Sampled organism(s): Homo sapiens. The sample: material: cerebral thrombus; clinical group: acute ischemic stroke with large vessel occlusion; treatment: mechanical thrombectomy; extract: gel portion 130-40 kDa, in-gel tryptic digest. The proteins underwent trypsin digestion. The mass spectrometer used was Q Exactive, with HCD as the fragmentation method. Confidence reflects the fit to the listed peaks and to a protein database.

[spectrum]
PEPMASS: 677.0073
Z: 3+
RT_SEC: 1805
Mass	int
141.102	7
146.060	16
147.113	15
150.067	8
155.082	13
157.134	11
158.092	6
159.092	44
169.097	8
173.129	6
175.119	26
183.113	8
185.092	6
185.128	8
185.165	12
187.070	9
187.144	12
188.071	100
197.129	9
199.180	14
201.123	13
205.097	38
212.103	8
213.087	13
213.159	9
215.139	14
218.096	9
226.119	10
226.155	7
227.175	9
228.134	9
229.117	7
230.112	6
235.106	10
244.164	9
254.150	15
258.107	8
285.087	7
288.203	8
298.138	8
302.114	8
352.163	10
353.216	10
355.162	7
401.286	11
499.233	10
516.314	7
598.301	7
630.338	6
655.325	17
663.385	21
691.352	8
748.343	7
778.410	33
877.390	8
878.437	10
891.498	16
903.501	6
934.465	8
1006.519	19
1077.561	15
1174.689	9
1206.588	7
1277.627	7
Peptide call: C(pam)APGVVGPAEADIDFDIIR
Est. probability: 99%
Not ruled out: none close
Mods: propionamide on C1
Elemental formula: C89H141N23O29S
Calculated mass: 2027.9986 Da
Share of listed intensity explained: 33%
Bonds covered: 14 of 18
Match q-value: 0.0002
Species: Homo sapiens
Precursor neutral mass: 2028.000 Da
Stretches of unproven order: C1-V5
Peak annotations: y1 175.119; y2 288.203; y3 401.286; y4 516.314; y5 663.385; y6 778.410; y7 891.498; y8 1006.519; y9 1077.561; y10 1206.588; y11 1277.627; b5 499.233; b6 598.301; b7 655.325; y1-NH3 158.092; a2 218.096; int(APG) 226.119; int(PGV) 254.150; int(PAE) 298.138; int(PGVV) 353.216; int(GPAE) 355.162